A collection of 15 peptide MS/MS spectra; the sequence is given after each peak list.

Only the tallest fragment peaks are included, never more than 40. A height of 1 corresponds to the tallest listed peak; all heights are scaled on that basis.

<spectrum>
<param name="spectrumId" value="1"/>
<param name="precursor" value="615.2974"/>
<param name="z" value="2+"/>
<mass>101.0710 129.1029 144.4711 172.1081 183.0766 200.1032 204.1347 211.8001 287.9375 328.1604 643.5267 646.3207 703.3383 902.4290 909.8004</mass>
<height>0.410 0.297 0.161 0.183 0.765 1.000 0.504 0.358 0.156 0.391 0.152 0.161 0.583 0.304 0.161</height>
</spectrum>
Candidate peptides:
  AQQAQGGANAEGK - highly likely
Peaks accounted for: 204.13 y_2, 646.32 y_7, 703.34 y_8, 902.43 y_10, 200.10 b_2, 328.16 b_3, 129.10 y_1-H2O, 183.08 b_2-NH3, 172.11 a_2, 101.07 immonium Q

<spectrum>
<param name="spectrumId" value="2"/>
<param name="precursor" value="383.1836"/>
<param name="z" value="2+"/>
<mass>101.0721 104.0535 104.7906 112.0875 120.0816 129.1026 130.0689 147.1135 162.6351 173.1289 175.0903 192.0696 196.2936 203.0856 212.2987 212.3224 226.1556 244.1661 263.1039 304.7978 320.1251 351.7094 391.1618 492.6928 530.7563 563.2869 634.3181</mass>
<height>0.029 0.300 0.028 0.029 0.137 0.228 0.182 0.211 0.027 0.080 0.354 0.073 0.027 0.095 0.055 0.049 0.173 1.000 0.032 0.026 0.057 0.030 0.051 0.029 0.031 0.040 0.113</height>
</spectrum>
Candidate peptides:
  MAGFDPK - highly likely
Peaks accounted for: 147.11 y_1, 244.17 y_2, 563.29 y_5, 634.32 y_6, 203.09 b_2, 129.10 y_1-H2O, 226.16 y_2-H2O, 175.09 a_2, 263.10 internal FD, 320.13 internal GFD, 391.16 internal AGFD, 104.05 immonium M, 120.08 immonium F

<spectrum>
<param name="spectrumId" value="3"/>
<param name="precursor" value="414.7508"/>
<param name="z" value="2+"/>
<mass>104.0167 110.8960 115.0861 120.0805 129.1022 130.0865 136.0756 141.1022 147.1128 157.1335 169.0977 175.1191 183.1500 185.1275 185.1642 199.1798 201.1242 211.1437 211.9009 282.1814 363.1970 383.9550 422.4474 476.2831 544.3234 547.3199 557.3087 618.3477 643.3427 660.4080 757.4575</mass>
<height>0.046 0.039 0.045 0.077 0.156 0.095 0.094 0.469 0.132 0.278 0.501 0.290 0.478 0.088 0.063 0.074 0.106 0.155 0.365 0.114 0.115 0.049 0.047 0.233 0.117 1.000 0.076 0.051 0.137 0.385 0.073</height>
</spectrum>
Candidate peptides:
  APIALTSR - almost certain
Peaks accounted for: 175.12 y_1, 363.20 y_3, 476.28 y_4, 547.32 y_5, 660.41 y_6, 757.46 y_7, 169.10 b_2, 282.18 b_3, 141.10 a_2, 157.13 internal IA-CO, 183.15 internal PI-CO, 185.13 internal IA, 211.14 internal PI

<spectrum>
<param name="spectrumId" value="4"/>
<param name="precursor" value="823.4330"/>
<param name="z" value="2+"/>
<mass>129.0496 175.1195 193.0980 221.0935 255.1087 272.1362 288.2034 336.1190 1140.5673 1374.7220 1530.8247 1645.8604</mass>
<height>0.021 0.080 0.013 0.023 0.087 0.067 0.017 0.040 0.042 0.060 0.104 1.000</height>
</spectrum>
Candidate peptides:
  DRPEETVISTVMLR - highly likely
Peaks accounted for: 175.12 y_1, 288.20 y_2, 1374.72 y_12, 1530.82 y_13, 272.14 b_2, 255.11 b_2-NH3, 1645.86 precursor

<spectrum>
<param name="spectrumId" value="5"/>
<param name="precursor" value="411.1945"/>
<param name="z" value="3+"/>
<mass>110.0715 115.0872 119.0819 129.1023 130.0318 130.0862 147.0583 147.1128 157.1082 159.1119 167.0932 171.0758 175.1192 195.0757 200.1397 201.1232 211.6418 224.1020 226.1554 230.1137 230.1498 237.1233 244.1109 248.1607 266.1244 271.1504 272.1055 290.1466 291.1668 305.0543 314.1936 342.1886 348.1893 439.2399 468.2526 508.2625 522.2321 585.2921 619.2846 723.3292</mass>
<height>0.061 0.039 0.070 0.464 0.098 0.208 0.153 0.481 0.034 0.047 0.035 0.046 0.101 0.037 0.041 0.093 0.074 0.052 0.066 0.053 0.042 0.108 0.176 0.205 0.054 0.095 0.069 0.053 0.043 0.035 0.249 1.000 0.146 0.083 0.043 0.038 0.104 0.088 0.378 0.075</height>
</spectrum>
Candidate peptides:
  RNAPC[+71.0371]PC[+71.0371]GSGK - highly likely
Peaks accounted for: 147.11 y_1, 291.17 y_3, 348.19 y_4, 522.23 y_5, 619.28 y_6, 271.15 b_2, 342.19 b_3, 439.24 b_4, 129.10 y_1-H2O, 130.09 y_1-NH3, 314.19 a_3, 244.11 internal PC[+71.0371]-CO, 272.11 internal PC[+71.0371]

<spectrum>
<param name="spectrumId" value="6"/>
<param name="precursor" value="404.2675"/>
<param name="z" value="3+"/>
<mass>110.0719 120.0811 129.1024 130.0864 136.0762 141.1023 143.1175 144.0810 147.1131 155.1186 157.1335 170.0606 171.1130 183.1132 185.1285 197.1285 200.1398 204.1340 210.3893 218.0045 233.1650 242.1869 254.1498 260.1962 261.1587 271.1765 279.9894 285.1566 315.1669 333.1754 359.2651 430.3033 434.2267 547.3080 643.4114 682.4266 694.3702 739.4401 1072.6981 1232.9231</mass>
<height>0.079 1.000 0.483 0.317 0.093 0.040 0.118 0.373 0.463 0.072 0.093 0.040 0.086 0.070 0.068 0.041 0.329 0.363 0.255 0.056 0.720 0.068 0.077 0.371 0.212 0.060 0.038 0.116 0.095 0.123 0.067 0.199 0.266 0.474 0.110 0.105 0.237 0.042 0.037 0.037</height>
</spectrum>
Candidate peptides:
  AKPLSKGGILVK - highly likely
Peaks accounted for: 147.11 y_1, 359.27 y_3, 200.14 b_2, 682.43 b_7, 129.10 y_1-H2O, 130.09 y_1-NH3, 183.11 b_2-NH3, 197.13 b_4-NH3(2+)

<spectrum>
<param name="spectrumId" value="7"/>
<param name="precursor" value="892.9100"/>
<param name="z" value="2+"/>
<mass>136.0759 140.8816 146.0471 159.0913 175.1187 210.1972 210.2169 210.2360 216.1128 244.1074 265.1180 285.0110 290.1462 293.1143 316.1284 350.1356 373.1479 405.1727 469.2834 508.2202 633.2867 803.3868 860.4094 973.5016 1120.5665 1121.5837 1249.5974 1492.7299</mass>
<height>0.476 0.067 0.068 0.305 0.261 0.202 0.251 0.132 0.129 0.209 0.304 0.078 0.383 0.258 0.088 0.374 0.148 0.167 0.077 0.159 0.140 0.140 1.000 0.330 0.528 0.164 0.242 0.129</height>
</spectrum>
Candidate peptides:
  YEGWEFLGAVLDDDR - almost certain
Peaks accounted for: 175.12 y_1, 290.15 y_2, 405.17 y_3, 633.29 y_5, 803.39 y_7, 860.41 y_8, 973.50 y_9, 1120.57 y_10, 1249.60 y_11, 1492.73 y_13, 293.11 b_2, 350.14 b_3, 265.12 a_2, 216.11 internal GW-CO, 244.11 internal GW, 316.13 internal WE, 136.08 immonium Y, 159.09 immonium W

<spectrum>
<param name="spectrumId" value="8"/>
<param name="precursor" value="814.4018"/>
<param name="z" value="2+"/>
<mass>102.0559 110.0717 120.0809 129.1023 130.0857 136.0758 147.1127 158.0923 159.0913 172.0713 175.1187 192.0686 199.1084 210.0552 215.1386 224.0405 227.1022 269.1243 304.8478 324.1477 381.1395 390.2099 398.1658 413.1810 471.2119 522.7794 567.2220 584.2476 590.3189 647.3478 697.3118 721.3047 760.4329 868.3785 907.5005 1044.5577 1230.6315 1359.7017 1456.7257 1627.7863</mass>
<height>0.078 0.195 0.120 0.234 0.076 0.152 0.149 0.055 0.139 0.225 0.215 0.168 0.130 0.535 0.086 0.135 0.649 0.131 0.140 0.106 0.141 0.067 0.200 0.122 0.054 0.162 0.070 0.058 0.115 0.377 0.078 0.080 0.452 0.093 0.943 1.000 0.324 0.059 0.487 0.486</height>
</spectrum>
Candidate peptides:
  GNPEWHFIGSLQSR - almost certain
Peaks accounted for: 175.12 y_1, 390.21 y_3, 590.32 y_5, 647.35 y_6, 760.43 y_7, 907.50 y_8, 1044.56 y_9, 522.78 y_9(2+), 1230.63 y_10, 1456.73 y_12, 172.07 b_2, 269.12 b_3, 398.17 b_4, 584.25 b_5, 721.30 b_6, 868.38 b_7, 158.09 y_1-NH3, 381.14 b_4-NH3, 567.22 b_5-NH3, 1627.79 precursor, 199.11 internal PE-CO, 227.10 internal PE, 324.15 internal WH, 413.18 internal PEW, 471.21 internal WHF, 697.31 internal PEWHF, 102.06 immonium E, 110.07 immonium H, 120.08 immonium F, 159.09 immonium W

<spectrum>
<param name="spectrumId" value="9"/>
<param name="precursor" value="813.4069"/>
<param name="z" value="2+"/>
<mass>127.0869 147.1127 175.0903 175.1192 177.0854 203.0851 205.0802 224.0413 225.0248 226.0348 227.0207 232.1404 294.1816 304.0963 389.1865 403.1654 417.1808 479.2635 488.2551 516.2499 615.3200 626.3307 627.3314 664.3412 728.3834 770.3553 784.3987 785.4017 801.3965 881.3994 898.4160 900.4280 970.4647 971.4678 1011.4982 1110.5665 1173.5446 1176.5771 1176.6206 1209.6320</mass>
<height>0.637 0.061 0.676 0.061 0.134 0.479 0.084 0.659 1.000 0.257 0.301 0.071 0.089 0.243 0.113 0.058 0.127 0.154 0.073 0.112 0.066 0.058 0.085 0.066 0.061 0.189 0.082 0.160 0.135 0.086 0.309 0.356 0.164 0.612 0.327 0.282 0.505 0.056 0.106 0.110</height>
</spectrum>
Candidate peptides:
  GMDIVVLQGSEAGGHR - highly likely
Peaks accounted for: 175.12 y_1, 770.36 y_8, 898.42 y_9, 1011.50 y_10, 1110.57 y_11, 1209.63 y_12, 304.10 b_3, 417.18 b_4, 516.25 b_5, 615.32 b_6, 389.19 a_4, 488.26 a_5

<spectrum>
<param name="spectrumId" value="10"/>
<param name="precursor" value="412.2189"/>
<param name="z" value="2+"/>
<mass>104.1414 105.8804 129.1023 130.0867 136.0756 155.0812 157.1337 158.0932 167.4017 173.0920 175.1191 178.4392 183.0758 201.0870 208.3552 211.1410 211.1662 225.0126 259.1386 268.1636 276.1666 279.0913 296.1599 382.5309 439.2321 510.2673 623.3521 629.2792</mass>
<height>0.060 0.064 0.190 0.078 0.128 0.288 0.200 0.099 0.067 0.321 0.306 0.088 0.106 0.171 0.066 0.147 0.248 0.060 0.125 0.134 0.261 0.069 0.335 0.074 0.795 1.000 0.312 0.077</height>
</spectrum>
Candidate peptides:
  EALAYTR - almost certain
Peaks accounted for: 175.12 y_1, 276.17 y_2, 439.23 y_3, 510.27 y_4, 623.35 y_5, 201.09 b_2, 158.09 y_1-NH3, 259.14 y_2-NH3, 183.08 b_2-H2O, 296.16 b_3-H2O, 173.09 a_2, 136.08 immonium Y

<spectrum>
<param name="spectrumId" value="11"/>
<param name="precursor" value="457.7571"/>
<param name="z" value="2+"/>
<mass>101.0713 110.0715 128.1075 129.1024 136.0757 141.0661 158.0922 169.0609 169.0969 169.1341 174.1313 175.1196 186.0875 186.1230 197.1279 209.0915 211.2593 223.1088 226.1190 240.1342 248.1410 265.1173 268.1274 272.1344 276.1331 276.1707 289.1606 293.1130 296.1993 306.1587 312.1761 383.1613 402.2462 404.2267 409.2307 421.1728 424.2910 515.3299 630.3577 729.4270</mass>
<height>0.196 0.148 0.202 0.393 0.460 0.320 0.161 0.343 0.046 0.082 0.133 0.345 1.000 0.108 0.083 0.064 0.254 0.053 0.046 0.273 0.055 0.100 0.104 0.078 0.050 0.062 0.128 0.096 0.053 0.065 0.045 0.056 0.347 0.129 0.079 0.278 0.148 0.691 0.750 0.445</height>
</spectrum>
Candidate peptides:
  ANVDLLNR - almost certain
Peaks accounted for: 175.12 y_1, 289.16 y_2, 402.25 y_3, 515.33 y_4, 630.36 y_5, 729.43 y_6, 186.09 b_2, 272.13 y_2-NH3, 169.06 b_2-NH3, 268.13 b_3-NH3, 158.09 a_2

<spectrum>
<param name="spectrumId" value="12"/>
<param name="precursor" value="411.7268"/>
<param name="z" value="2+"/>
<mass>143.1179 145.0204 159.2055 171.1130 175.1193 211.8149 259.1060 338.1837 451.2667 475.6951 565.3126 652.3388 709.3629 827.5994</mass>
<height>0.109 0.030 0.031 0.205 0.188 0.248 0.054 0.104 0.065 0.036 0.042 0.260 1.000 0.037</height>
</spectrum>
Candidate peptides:
  IGSNLYR - almost certain
Peaks accounted for: 175.12 y_1, 338.18 y_2, 451.27 y_3, 565.31 y_4, 652.34 y_5, 709.36 y_6, 171.11 b_2, 143.12 a_2, 259.11 internal GSN

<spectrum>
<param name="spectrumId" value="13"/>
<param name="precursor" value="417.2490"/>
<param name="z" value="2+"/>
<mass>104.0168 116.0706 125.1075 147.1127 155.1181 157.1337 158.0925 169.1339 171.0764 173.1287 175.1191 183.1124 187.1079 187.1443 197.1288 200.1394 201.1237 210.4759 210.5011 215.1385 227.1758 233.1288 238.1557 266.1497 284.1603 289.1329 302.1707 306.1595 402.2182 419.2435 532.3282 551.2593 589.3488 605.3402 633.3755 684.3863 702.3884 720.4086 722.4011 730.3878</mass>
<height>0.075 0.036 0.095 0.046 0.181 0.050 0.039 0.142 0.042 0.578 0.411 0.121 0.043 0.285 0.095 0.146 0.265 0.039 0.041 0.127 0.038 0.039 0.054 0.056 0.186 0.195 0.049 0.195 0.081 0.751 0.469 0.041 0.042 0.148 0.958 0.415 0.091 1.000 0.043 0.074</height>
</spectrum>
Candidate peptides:
  LSTLLMR - almost certain
Peaks accounted for: 175.12 y_1, 306.16 y_2, 419.24 y_3, 532.33 y_4, 633.38 y_5, 720.41 y_6, 201.12 b_2, 302.17 b_3, 158.09 y_1-NH3, 289.13 y_2-NH3, 402.22 y_3-NH3, 183.11 b_2-H2O, 284.16 b_3-H2O, 173.13 a_2, 187.14 internal TL-CO, 197.13 internal TL-H2O, 215.14 internal TL, 227.18 internal LL

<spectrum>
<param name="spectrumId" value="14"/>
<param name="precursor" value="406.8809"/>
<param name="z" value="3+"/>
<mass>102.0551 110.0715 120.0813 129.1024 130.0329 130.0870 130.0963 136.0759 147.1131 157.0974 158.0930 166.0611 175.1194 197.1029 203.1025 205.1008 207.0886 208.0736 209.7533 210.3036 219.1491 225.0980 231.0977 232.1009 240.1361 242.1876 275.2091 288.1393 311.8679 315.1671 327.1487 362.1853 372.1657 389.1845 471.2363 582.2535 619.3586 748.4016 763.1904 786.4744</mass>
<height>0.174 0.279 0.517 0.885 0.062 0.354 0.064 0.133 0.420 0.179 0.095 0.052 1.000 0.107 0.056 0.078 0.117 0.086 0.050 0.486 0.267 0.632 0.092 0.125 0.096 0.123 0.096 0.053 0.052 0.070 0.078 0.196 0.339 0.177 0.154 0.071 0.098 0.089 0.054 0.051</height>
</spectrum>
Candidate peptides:
  SHFVEGC[+71.0371]LKK - highly likely
Peaks accounted for: 147.11 y_1, 275.21 y_2, 619.36 y_5, 748.40 y_6, 225.10 b_2, 372.17 b_3, 471.24 b_4, 129.10 y_1-H2O, 130.09 y_1-NH3, 207.09 b_2-H2O, 197.10 a_2, 102.06 immonium E, 110.07 immonium H, 120.08 immonium F

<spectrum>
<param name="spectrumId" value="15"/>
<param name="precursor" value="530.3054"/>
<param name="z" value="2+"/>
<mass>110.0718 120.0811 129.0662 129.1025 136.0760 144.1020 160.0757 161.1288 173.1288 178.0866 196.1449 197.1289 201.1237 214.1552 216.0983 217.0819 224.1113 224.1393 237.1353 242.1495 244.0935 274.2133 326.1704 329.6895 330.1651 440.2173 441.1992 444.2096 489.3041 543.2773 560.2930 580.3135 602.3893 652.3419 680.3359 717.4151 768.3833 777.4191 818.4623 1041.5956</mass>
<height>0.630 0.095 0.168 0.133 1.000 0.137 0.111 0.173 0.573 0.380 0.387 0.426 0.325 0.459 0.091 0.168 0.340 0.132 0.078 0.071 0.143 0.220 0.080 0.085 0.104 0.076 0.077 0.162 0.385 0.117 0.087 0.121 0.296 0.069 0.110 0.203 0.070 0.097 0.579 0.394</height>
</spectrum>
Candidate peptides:
  QITDITQLK - almost certain
Peaks accounted for: 489.30 y_4, 602.39 y_5, 717.42 y_6, 818.46 y_7, 242.15 b_2, 129.10 y_1-H2O, 224.14 b_2-H2O, 326.17 b_3-NH3, 440.22 b_4-H2O, 441.20 b_4-NH3, 214.16 a_2, 330.17 internal ITD

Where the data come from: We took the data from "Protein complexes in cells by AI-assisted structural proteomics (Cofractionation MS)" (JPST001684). The biological source of the sample is Bacillus subtilis subsp. subtilis str. 168. Digestion: trypsin. Instrument: Q Exactive.